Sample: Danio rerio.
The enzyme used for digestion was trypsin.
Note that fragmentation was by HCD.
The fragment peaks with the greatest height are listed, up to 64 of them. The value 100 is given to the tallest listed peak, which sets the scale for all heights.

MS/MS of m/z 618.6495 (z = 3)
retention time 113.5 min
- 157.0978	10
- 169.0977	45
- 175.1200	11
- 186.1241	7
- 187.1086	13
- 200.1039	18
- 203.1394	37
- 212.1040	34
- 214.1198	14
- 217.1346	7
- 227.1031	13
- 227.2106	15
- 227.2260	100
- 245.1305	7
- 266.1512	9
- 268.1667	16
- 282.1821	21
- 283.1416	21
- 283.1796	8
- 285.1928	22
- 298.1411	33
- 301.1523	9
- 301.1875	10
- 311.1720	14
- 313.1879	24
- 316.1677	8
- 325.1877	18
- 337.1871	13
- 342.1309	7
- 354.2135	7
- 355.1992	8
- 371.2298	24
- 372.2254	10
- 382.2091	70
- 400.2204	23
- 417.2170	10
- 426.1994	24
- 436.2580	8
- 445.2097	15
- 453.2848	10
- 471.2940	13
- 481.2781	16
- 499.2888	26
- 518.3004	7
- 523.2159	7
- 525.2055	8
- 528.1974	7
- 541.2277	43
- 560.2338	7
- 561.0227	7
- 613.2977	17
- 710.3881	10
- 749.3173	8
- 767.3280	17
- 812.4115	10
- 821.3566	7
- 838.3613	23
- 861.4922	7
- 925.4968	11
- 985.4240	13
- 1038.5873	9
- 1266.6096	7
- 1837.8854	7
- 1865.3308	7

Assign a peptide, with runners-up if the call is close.
VGGVSVPNVDDPEAFPALA (very strong, 99%)

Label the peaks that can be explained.
157.0978: b2; 186.1241: a3; 203.1394: y2; 214.1198: b3; 282.1821: int. PAL; 285.1928: a4; 298.1411: int. PEA; 301.1523: int. GGVS; 311.1720: int. VPN; 313.1879: b4; 316.1677: int. AFP; 342.1309: int. DPE; 371.2298: y4; 372.2254: a5; 382.2091: b5-H2O; 400.2204: b5; 426.1994: int. PNVD; 445.2097: int. PEAF; 471.2940: a6; 481.2781: b6-H2O; 499.2888: b6; 518.3004: y5; 541.2277: int. PNVDD; 613.2977: int. PEAFPA; 710.3881: b8

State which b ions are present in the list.
b2, b3, b4, b5, b6 and b8.

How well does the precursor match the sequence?
m/z (calc) = 618.6475; error = +3.2 ppm.